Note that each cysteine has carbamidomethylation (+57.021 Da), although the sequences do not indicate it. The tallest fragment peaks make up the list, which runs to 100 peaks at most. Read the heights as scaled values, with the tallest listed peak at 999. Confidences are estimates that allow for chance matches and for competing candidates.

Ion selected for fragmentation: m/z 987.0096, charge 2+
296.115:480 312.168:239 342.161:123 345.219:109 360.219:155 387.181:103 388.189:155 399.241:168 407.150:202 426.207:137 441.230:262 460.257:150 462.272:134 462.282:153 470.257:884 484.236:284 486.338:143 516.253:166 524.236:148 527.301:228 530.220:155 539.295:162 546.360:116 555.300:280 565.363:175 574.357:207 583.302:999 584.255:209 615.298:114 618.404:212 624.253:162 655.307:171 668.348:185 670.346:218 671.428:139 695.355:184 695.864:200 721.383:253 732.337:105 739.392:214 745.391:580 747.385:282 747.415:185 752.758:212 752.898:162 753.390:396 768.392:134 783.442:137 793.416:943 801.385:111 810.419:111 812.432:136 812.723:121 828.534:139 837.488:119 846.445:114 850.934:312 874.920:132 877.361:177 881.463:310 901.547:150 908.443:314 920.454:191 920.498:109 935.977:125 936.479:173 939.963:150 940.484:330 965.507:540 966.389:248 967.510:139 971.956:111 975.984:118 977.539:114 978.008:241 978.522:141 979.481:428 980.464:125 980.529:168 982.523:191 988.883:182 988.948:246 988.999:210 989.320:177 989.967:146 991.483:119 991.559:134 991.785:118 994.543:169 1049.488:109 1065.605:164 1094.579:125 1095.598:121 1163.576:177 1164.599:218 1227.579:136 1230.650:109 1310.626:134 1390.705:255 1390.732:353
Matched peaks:
| m/z | ion |
|---|---|
| 460.257 | y4 |
| 745.391 | y7 +GLD |
| 908.443 | y8 +Y |
| 979.481 | y9 +A |
| 470.257 | b4 |
| 668.348 | b6 +PT |
| 739.392 | b7 +A |
| 810.419 | b8 +A |
| 881.463 | b9 +A |
| 994.543 | b10 +I |
| 670.346 | y6-H2O |
| 695.355 | y14-NH3++ |
| 721.383 | b7-H2O |
| 793.416 | b8-NH3 |
| 978.008 | precursor-H2O++ |
Putative peptide: IINEPTAAAIAYGLDK[Carbamyl]GGR, about even
Neutral mass: 1972.005 Da

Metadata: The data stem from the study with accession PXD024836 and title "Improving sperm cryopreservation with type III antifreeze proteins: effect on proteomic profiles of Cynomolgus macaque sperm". Sample details: organism: Macaca fascicularis; material: sperm. Proteins were cut into peptides with trypsin. Data were collected on timsTOF Pro.